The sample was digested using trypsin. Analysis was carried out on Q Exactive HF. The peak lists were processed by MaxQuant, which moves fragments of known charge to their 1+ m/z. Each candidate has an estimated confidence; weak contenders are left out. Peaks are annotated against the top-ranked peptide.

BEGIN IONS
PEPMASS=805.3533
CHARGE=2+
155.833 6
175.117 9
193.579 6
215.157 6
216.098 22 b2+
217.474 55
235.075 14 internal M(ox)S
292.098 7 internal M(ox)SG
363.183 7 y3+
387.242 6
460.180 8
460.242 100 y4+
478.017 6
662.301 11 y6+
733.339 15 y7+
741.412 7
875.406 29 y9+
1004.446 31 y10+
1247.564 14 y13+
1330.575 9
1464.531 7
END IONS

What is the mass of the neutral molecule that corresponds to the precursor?
Taking the proton mass 1.00728 off the m/z and then multiplying by 2 gives 1608.692 Da.

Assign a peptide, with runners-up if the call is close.
- SQM(ox)SGVEAAASDPSEK (confidence 0.99)

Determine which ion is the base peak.
The peak at m/z 460.242 comes from y4+, that is, the last 4 residues (PSEK), charge 1+.

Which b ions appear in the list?
b2.

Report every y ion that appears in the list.
y3, y4, y6, y7, y9, y10 and y13.